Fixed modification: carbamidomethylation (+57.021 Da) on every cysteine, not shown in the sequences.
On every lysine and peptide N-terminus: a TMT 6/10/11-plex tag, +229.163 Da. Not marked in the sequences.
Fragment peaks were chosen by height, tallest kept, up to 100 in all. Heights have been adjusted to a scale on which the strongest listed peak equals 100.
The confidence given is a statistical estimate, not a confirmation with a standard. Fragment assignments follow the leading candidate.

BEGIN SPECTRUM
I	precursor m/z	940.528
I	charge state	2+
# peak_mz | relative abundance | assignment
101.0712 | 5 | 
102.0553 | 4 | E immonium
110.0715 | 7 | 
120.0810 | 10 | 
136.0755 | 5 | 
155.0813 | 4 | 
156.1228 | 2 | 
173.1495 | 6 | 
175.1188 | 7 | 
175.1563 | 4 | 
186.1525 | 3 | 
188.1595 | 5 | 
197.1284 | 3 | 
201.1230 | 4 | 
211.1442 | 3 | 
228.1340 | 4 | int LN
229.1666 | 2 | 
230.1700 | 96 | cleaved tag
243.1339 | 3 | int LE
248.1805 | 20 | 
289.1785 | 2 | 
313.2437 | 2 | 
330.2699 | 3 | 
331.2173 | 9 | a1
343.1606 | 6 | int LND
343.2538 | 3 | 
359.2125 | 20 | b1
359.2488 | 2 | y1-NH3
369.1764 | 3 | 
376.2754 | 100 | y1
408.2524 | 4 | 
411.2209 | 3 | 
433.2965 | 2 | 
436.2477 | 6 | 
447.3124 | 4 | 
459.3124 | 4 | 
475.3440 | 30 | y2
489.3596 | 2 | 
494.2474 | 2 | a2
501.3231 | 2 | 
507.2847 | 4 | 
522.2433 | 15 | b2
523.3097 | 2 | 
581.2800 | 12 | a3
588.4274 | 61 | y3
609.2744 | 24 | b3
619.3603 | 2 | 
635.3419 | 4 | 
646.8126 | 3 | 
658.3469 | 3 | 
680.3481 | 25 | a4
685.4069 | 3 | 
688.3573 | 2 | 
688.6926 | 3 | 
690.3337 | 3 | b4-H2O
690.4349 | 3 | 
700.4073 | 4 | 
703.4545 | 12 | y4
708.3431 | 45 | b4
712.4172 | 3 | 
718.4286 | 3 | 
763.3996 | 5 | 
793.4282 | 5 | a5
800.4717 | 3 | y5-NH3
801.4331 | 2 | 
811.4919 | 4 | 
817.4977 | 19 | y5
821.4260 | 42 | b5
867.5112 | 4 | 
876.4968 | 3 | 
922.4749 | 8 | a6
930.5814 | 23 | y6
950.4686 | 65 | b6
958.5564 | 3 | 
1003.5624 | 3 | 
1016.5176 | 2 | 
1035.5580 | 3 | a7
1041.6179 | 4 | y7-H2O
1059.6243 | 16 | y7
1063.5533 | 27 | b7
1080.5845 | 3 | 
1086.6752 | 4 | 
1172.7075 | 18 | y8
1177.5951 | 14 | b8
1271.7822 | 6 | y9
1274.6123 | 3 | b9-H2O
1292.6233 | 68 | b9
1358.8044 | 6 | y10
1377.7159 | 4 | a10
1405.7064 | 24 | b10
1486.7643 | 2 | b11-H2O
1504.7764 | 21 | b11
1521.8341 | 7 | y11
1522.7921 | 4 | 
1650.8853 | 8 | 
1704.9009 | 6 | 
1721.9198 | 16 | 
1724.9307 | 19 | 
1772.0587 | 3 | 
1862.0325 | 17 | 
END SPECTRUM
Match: EM[Dioxidation]SVLELNDLVK
How sure: very likely, 90%
Mods: dioxidation on M2
Theoretical neutral mass: 1879.0378 Da
Share of listed intensity explained: 76%
Bond coverage: 11 of 11
Stretches of unproven order: none

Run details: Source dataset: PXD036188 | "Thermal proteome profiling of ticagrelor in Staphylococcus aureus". Sample: Staphylococcus aureus. Digest: trypsin. Run on Q Exactive.